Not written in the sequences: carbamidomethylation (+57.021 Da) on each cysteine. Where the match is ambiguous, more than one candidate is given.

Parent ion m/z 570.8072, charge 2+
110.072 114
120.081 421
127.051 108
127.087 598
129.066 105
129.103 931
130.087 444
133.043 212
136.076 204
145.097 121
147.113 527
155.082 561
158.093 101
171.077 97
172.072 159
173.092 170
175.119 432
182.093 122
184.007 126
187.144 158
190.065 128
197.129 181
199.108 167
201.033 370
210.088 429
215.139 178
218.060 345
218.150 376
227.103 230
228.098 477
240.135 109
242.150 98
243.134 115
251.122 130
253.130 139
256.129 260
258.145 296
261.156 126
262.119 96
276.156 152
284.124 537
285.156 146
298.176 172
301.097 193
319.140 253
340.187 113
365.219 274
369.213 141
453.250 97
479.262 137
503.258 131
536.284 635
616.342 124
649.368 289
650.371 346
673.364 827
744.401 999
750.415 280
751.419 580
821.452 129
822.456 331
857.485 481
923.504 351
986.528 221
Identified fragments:
a2 127.087
b2 155.082
y1-NH3 158.093
y1 175.119
internal-LAG 242.150
a3 256.129
b3 284.124
internal-PEL 340.187
y4 503.258
y5 616.342
y6 673.364
y7 744.401
y8 857.485
y9 986.528
Leading candidate: GPELAGLQAER [99%]
Chemical formula: C48H81N15O17 | Theoretical neutral mass: 1139.5935 Da | Bonds covered: 7 of 10 | Protein match: Epidermal growth factor receptor kinase substrate 8-like protein 1 (Eps8l1, Q8R5F8) | Position in protein: 246-256 | Observed mass: 1139.600 Da
Further peaks fit a co-eluting peptide: GCTATLGNFAK [z=2] - y1 147.113, b2 218.060, y2 218.150, y3 365.219, y4 479.262, y5 536.284, y6 649.368, y7 750.415, y8 821.452

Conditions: Derived from Mus musculus. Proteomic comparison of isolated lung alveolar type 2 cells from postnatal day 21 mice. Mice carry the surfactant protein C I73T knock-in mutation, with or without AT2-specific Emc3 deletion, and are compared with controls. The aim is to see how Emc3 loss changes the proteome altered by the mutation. AT2 cells isolated, proteins extracted by MPLEx, reduced, alkylated, trypsin digested, C18 desalted; nanoLC (70 cm C18) on Q Exactive HF-X, data-dependent HCD, label-free. Proteolysis: trypsin. The fragmentation method was HCD.